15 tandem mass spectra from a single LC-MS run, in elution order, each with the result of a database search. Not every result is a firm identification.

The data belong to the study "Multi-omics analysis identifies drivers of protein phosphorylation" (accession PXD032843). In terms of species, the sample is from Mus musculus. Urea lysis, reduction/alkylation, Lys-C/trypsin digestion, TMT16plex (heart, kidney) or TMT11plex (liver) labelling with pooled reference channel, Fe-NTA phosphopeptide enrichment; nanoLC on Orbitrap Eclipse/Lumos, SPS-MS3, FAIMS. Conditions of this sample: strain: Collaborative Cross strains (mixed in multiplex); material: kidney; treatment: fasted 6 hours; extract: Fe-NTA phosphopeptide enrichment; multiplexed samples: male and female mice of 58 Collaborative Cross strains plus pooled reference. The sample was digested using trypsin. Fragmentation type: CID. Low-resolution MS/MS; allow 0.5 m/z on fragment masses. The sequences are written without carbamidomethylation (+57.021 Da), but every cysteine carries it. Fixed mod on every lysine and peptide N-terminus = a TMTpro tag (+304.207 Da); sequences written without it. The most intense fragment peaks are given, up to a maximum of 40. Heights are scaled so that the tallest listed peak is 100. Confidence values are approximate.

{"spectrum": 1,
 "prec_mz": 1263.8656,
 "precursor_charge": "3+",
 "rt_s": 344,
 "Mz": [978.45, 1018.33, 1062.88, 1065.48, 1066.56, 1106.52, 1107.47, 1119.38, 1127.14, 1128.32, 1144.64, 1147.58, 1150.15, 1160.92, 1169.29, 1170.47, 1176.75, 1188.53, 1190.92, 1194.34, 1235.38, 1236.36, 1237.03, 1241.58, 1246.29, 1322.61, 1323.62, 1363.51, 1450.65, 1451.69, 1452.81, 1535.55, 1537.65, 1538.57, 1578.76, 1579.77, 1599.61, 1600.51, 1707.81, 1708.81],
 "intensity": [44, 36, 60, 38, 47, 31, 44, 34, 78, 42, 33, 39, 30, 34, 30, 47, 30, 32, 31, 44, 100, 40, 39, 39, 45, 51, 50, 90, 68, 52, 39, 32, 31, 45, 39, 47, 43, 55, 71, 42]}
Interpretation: QQECQQESQQECQQESQQESQQESQQGSS
Estimated confidence: 90%
Cleavages seen: 6 of 28 | Protein: Protein S100-A16 (S100a16, Q9D708) | Organism: Mus musculus
Marked peaks: y9 or b5 at 978.45 | y10 at 1065.48 | b6 at 1106.52 | b15++ at 1127.14 | b16++ at 1170.47 | y12 or b8 at 1322.61 | y13 or b9 at 1450.65 | y14 at 1537.65 | b10 at 1578.76 | b10 isotope at 1579.77 | b11 at 1707.81 | b11 isotope at 1708.81

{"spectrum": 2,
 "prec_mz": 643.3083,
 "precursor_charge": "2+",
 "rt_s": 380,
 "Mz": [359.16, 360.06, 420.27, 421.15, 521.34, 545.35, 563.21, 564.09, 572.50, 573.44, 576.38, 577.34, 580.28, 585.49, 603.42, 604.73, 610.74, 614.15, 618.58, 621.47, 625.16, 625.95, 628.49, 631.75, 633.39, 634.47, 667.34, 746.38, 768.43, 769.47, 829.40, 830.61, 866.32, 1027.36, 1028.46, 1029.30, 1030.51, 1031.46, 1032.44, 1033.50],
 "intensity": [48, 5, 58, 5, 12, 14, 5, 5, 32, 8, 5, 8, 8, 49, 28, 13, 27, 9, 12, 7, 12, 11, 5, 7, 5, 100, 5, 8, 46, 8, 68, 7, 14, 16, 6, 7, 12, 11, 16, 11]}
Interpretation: DTPQT(ph)PSR
Estimated confidence: 95%
Other contenders: DTPQTPS(ph)R, probability 5%
These differ only in where the modification sits.
Cleavages seen: 5 of 7 | Protein: Serine/arginine repetitive matrix protein 2 (Srrm2, Q8BTI8) | Organism: Mus musculus
Marked peaks (top candidate): y3 at 359.16 | y3 isotope at 360.06 | b1 at 420.27 | b1 isotope at 421.15 | b2 at 521.34 | b3 at 618.58 | precursor-H2O++ at 634.47 | y6-H3PO4 at 667.34 | b4 at 746.38 | y7-H3PO4 at 768.43 | y7-H3PO4 isotope at 769.47 | b5-H3PO4 at 829.40 | y7 at 866.32

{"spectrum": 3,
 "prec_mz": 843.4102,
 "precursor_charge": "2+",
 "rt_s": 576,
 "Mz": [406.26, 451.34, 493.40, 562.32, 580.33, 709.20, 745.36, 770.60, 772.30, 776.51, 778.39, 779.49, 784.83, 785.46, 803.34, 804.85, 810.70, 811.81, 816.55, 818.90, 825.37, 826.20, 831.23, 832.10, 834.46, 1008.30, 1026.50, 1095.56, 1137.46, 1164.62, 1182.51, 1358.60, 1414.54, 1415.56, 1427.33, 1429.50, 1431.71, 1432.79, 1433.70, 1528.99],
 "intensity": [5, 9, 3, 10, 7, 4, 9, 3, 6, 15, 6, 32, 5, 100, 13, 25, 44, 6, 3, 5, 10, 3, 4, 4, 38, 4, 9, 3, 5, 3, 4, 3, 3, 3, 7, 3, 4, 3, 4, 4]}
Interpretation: TSS(ph)SETEEK
Estimated confidence: 90%
Cleavages seen: 6 of 8 | Protein: CD2-associated protein (Cd2ap, Q9JLQ0) | Organism: Mus musculus
Marked peaks: b1 at 406.26 | y1 at 451.34 | b2 at 493.40 | b3-H3PO4 at 562.32 | y2 at 580.33 | b5-H3PO4 at 778.39 | y4 at 810.70 | y4 isotope at 811.81 | precursor-H2O++ at 834.46 | y6 at 1026.50 | y7-H3PO4 at 1095.56 | b8-H3PO4 at 1137.46 | y8-H3PO4 at 1182.51

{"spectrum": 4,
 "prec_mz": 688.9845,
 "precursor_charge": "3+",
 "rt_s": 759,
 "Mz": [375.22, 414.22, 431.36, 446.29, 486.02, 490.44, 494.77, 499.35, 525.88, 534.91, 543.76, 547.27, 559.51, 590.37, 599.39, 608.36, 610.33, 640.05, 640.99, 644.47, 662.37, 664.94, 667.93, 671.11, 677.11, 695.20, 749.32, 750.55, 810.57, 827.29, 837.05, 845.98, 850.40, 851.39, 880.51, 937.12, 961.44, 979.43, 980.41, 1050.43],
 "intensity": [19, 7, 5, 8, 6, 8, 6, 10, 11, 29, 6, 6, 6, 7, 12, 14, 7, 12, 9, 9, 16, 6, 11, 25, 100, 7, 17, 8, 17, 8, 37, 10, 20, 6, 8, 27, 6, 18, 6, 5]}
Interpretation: GS(ph)PSGGSTAETSDTASIR
Estimated confidence: 90%
Other contenders: GSPS(ph)GGSTAETSDTASIR, probability 10%
These differ only in where the modification sits.
Cleavages seen: 10 of 17 | Protein: NHS-like protein 3 (Nhsl3, A2A7S8) | Organism: Mus musculus
Marked peaks (top candidate): y3 at 375.22 | b2-H3PO4 at 431.36 | y4 at 446.29 | y9++ at 490.44 | b9-H3PO4++ at 494.77 | y10++ at 525.88 | b9-H2O++ at 534.91 | b9++ at 543.76 | y5 at 547.27 | b10-H3PO4++ at 559.51 | b10-H2O++ at 599.39 | b10++ at 608.36 | y6 at 662.37 | y14-H2O++ at 667.93 | y14++ at 677.11 | b4-H2O at 695.20 | y7 at 749.32 | b14++ at 810.57 | b6 at 827.29 | b15-H2O++ at 837.05 | b15++ at 845.98 | y8 at 850.40 | y8 isotope at 851.39 | b16-H2O++ at 880.51 | b17-H2O++ at 937.12 | y9-H2O at 961.44 | y9 at 979.43 | y9 isotope at 980.41 | y10 at 1050.43

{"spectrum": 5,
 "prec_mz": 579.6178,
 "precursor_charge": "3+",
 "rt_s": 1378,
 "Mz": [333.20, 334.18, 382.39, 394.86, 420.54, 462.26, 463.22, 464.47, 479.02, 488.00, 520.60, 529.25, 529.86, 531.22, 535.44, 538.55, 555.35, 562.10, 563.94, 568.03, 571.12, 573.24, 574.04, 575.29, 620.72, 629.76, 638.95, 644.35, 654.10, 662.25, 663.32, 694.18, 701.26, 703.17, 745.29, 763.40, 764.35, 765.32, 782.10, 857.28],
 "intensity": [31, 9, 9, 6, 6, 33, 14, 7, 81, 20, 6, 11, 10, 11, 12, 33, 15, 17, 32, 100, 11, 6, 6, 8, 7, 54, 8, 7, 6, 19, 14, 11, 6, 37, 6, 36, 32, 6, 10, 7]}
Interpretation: TASGS(ph)SVTSLEGTR
Estimated confidence: 40%
Other contenders: TAS(ph)GSSVTSLEGTR, probability 20%; TASGSS(ph)VTSLEGTR, probability 15%; T(ph)ASGSSVTSLEGTR, probability 10%
These differ only in where the modification sits.
Protein: Protein NDRG1 (Ndrg1, Q62433) | Organism: Mus musculus
Marked peaks (top candidate): y3 at 333.20 | y7++ at 382.39 | y4 at 462.26 | y4 isotope at 463.22 | b7-H2O++ at 479.02 | b7++ at 488.00 | b8-H2O++ at 529.25 | b8++ at 538.55 | y5 at 575.29 | y6-H2O at 644.35 | b11-H3PO4++ at 654.10 | y6 at 662.25 | b11++ at 703.17 | y7 at 763.40 | b13++ at 782.10 | b6-H2O at 857.28

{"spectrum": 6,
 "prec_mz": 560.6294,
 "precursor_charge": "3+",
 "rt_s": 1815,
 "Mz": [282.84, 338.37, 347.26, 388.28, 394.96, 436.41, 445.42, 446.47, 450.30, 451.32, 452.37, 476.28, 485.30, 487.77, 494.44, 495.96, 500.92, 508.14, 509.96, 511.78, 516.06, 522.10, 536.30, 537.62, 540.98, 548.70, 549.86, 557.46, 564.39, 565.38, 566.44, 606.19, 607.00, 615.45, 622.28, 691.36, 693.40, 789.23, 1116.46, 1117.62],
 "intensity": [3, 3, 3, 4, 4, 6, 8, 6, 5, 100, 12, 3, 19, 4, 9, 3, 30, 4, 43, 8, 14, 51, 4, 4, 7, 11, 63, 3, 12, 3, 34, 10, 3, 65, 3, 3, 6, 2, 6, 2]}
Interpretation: TSES(ph)PTELK
Estimated confidence: 95%
Cleavages seen: 5 of 8 | Protein: Rho guanine nucleotide exchange factor 28 (Arhgef28, P97433) | Organism: Mus musculus
Marked peaks: y2++ at 282.84 | y3++ at 347.26 | b6-H3PO4++ at 445.42 | y1 at 451.32 | y1 isotope at 452.37 | b6-H2O++ at 485.30 | b6++ at 494.44 | b7-H3PO4++ at 509.96 | b7-H2O++ at 549.86 | y2 at 564.39 | y2 isotope at 565.38 | b8-H3PO4++ at 566.44 | b8-H2O++ at 606.19 | b8++ at 615.45 | b3 at 622.28 | b4-H3PO4 at 691.36 | y3 at 693.40 | b4 at 789.23 | b7 at 1116.46 | b7 isotope at 1117.62

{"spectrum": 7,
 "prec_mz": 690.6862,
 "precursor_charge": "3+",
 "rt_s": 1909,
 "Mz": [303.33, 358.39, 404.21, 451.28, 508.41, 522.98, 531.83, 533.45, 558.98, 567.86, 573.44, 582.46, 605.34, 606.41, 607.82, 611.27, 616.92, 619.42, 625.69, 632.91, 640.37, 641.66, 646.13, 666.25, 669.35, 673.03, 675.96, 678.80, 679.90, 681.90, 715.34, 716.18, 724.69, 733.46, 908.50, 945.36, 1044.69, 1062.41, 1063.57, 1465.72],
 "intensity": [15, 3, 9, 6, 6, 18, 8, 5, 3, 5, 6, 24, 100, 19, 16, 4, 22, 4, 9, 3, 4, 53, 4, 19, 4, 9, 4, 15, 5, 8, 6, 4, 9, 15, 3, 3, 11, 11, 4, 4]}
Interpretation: AMS(ph)TTSVTSSQPGK
Estimated confidence: 35%
Other contenders: AMST(ph)TSVTSSQPGK, probability 20%; AMSTT(ph)SVTSSQPGK, probability 15%; AMSTTS(ph)VTSSQPGK, probability 15%
These differ only in where the modification sits.
Protein: Drebrin-like protein (Dbnl, Q62418) | Organism: Mus musculus
Marked peaks (top candidate): y3++ at 303.33 | y1 at 451.28 | y2 at 508.41 | b7-H2O++ at 522.98 | b7++ at 531.83 | b8-H3PO4++ at 533.45 | b8-H2O++ at 573.44 | b8++ at 582.46 | y3 at 605.34 | y3 isotope at 606.41 | b9-H2O++ at 616.92 | b9++ at 625.69 | b10++ at 669.35 | y4-H2O at 715.34 | b11-H2O++ or b11-NH3++ at 724.69 | y4 at 733.46 | b6-H2O at 945.36 | b7 at 1062.41 | b7 isotope at 1063.57

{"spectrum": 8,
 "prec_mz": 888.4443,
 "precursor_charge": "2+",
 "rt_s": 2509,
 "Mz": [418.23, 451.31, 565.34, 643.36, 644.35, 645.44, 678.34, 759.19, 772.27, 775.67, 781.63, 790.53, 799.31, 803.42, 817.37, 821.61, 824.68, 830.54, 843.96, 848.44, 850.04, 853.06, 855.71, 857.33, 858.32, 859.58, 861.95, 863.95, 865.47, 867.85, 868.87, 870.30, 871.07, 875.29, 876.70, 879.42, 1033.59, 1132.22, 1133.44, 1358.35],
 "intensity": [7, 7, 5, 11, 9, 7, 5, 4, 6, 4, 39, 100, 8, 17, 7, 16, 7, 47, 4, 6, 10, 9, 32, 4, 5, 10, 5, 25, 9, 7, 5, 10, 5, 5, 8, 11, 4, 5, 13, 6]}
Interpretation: LTGS(ph)TSS(ph)LNK
Estimated confidence: 30%
Other contenders: LTGS(ph)TS(ph)SLNK, probability 20%; LT(ph)GSTSS(ph)LNK, probability 10%; LT(ph)GSTS(ph)SLNK, probability 5%
These differ only in where the modification sits.
Marked peaks (top candidate): b1 at 418.23 | y1 at 451.31 | y2 at 565.34 | y3 at 678.34 | precursor-H2O++ at 879.42 | y6 at 1033.59

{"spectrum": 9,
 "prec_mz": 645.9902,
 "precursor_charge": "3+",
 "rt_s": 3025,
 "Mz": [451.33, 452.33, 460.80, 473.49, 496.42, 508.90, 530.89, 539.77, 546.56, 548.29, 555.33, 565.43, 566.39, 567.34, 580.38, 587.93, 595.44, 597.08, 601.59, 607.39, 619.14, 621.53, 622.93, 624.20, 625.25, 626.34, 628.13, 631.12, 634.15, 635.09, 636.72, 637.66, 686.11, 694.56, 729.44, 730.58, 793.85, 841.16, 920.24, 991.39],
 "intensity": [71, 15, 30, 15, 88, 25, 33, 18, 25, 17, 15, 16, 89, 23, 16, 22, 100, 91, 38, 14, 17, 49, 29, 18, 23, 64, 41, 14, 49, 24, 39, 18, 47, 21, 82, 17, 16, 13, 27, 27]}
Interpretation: SYS(ph)VVASEYDK
Estimated confidence: 60%
Other contenders: S(ph)YSVVASEYDK, probability 35%
These differ only in where the modification sits.
Protein: E3 ubiquitin-protein ligase MYCBP2 (Mycbp2, Q7TPH6) | Organism: Mus musculus
Marked peaks (top candidate): y1 at 451.33 | y1 isotope at 452.33 | b5++ at 460.80 | y5++ at 473.49 | b6++ at 496.42 | y6++ at 508.90 | b7-H2O++ at 530.89 | b7++ at 539.77 | b2 at 555.33 | y2 at 566.39 | y2 isotope at 567.34 | b8-H2O++ at 595.44 | b9++ at 686.11 | b10-H3PO4++ at 694.56 | y3 at 729.44 | y3 isotope at 730.58 | b6 at 991.39

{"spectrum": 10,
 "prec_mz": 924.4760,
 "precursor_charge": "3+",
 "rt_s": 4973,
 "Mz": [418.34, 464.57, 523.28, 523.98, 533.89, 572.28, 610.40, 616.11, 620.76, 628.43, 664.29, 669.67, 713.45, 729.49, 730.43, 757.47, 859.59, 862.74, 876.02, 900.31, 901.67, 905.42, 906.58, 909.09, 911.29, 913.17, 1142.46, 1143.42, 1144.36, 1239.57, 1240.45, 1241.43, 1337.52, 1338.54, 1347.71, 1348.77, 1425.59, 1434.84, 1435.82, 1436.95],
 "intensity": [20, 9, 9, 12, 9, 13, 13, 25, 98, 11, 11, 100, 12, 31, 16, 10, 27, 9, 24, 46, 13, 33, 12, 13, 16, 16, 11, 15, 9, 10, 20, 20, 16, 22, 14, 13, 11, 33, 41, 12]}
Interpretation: IPITPTSSFVSPPPPTAS(ph)PHSNR
Estimated confidence: 80%
Other contenders: IPITPTSSFVSPPPPT(ph)ASPHSNR, probability 5%
These differ only in where the modification sits.
Protein: Interferon regulatory factor 2-binding protein 2 (Irf2bp2, E9Q1P8) | Organism: Mus musculus
Marked peaks (top candidate): b1 at 418.34 | y10-H3PO4++ at 523.28 | y10++ or y11-H3PO4++ at 572.28 | y5 or b3-H2O at 610.40 | y11++ at 620.76 | b3 at 628.43 | y12++ at 669.67 | b4 at 729.49 | b4 isotope at 730.43 | b12-H2O++ at 757.47 | y11-H3PO4 at 1142.46 | y10 at 1143.42 | y10 isotope at 1144.36 | y12-H3PO4 at 1239.57 | y11 at 1240.45 | y11 isotope at 1241.43 | y12 at 1337.52 | b10 at 1347.71 | b10 isotope at 1348.77 | b11 at 1434.84

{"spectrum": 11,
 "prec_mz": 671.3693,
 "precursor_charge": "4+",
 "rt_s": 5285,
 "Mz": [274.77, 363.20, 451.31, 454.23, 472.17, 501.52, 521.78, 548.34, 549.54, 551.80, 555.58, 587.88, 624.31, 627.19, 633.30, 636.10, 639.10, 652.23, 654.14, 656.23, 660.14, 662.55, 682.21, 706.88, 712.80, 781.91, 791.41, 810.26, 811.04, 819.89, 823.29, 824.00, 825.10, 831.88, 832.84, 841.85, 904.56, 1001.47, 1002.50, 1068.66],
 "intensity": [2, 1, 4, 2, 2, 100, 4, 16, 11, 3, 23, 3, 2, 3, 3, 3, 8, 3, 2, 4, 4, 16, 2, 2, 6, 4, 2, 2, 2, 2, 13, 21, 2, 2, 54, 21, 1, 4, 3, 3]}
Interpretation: RGSADIIPLT(ph)ATTPPCVPK
Estimated confidence: 50%
Other contenders: RGSADIIPLTATT(ph)PPCVPK, probability 15%; RGSADIIPLTAT(ph)TPPCVPK, probability 15%; RGS(ph)ADIIPLTATTPPCVPK, probability 5%
These differ only in where the modification sits.
Protein: SH3 and PX domain-containing protein 2A (Sh3pxd2a, O89032) | Organism: Mus musculus
Marked peaks (top candidate): y1 at 451.31 | y6++ at 501.52 | y2 at 548.34 | y7++ at 551.80 | b10-H3PO4++ at 656.23 | b12-H2O++ at 781.91 | b5 at 791.41 | b13++ at 841.85 | y6 at 1001.47 | y6 isotope at 1002.50

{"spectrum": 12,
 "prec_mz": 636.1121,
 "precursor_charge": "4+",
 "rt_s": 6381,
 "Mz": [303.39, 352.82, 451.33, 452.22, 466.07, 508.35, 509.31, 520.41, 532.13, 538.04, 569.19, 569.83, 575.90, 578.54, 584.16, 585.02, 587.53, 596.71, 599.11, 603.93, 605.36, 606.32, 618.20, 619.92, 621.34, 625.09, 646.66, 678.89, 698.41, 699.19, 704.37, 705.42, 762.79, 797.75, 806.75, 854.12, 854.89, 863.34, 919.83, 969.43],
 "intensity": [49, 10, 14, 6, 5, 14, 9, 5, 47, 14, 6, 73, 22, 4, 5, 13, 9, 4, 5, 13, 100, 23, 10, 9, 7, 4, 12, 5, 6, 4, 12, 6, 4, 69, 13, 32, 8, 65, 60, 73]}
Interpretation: RGS(ph)ALGIGAVEESLIVPGK
Estimated confidence: 80%
Other contenders: RGSALGIGAVEES(ph)LIVPGK, probability 15%
These differ only in where the modification sits.
Protein: Rap1 GTPase-activating protein (Rap1gap, A2ALS7) | Organism: Mus musculus
Marked peaks (top candidate): y3++ at 303.39 | y4++ at 352.82 | y1 at 451.33 | y1 isotope at 452.22 | y6++ at 466.07 | y2 at 508.35 | b7++ at 520.41 | b9++ at 584.16 | b10-H3PO4++ at 585.02 | b3-H3PO4 or y3-H2O at 587.53 | y3 at 605.36 | y3 isotope at 606.32 | y10-H2O++ at 678.89 | b11++ at 698.41 | y4 at 704.37 | y4 isotope at 705.42 | b12++ at 762.79 | b13++ at 806.75 | b14-H2O++ at 854.12 | b14++ at 863.34 | b15++ or b16-H3PO4++ at 919.83 | b16++ at 969.43

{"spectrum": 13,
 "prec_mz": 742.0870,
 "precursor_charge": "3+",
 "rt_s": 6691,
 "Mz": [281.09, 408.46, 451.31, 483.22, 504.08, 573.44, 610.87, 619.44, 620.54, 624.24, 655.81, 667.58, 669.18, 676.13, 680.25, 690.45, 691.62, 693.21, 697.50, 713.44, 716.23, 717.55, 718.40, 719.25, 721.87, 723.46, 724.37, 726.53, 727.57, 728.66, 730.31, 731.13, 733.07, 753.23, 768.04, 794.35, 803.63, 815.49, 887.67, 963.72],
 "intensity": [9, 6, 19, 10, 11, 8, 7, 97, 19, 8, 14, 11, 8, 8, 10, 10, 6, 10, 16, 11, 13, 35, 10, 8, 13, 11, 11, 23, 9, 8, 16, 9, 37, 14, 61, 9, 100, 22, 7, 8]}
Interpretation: S(ph)APLPLTVEELAPAK
Estimated confidence: 65%
Other contenders: SAPLPLT(ph)VEELAPAK, probability 25%
These differ only in where the modification sits.
Protein: MKIAA0670 protein (Acin1, Q80TU6) | Organism: Mus musculus
Marked peaks (top candidate): y1 at 451.31 | b8-H2O++ at 573.44 | y3 at 619.44 | y3 isotope at 620.54 | y4 at 690.45 | b11++ at 768.04 | y5 or b12++ at 803.63 | b14++ at 887.67 | b6 at 963.72

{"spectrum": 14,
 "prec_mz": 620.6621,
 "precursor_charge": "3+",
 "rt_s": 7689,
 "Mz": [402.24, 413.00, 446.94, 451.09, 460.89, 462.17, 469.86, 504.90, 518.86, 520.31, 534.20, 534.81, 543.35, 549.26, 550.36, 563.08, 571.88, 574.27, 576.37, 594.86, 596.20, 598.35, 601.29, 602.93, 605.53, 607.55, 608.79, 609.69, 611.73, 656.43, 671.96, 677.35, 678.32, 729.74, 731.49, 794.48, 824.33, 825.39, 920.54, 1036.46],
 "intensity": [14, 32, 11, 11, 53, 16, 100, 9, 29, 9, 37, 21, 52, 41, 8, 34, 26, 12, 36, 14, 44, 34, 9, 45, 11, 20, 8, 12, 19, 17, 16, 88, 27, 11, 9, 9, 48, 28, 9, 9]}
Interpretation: LSS(ph)PPGLFGAFNIR
Estimated confidence: 90%
Other contenders: LS(ph)SPPGLFGAFNIR, probability 10%
These differ only in where the modification sits.
Cleavages seen: 5 of 13 | Protein: Regulation of nuclear pre-mRNA domain-containing protein 2 (Rprd2, Q6NXI6) | Organism: Mus musculus
Marked peaks (top candidate): y3 at 402.24 | y7++ at 413.00 | b7++ at 518.86 | b8-H3PO4++ at 543.35 | y4 at 549.26 | y4 isotope at 550.36 | b9-H3PO4++ at 571.88 | b3-H3PO4 at 574.27 | y11++ at 594.86 | b10-H3PO4++ at 607.55 | b9-H2O++ at 611.73 | b10++ at 656.43 | y6 at 677.35 | b11++ at 729.74 | b13-H3PO4++ at 794.48 | y7 at 824.33 | b7 at 1036.46

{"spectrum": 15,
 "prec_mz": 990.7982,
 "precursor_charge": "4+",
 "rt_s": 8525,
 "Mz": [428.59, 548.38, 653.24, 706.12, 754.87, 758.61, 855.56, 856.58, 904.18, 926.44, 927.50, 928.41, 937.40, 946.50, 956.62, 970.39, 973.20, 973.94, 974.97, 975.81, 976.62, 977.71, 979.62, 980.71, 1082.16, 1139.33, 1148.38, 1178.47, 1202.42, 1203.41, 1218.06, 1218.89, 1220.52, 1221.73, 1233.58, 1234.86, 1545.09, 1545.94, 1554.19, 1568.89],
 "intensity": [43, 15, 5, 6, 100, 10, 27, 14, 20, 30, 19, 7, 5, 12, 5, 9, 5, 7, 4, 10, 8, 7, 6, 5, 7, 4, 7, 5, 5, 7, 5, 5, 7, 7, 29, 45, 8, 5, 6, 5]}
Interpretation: AFQFQPPLPPGT(ph)PPPLPQGTPPPLFTPPLPK
Estimated confidence: 55%
Other contenders: AFQFQPPLPPGTPPPLPQGT(ph)PPPLFTPPLPK, probability 35%
These differ only in where the modification sits.
Protein: Zinc finger CCHC domain-containing protein 8 (Zcchc8, Q9CYA6) | Organism: Mus musculus
Marked peaks (top candidate): y5++ at 428.59 | y2 at 548.38 | y10++ at 706.12 | y11++ at 754.87 | y4 at 758.61 | y5 at 855.56 | y5 isotope at 856.58 | b5 at 926.44 | b5 isotope at 927.50 | y15++ at 946.50 | y6 at 956.62 | b15-H2O++ or b15-NH3++ at 970.39 | b20-H3PO4++ at 1178.47 | b8 at 1233.58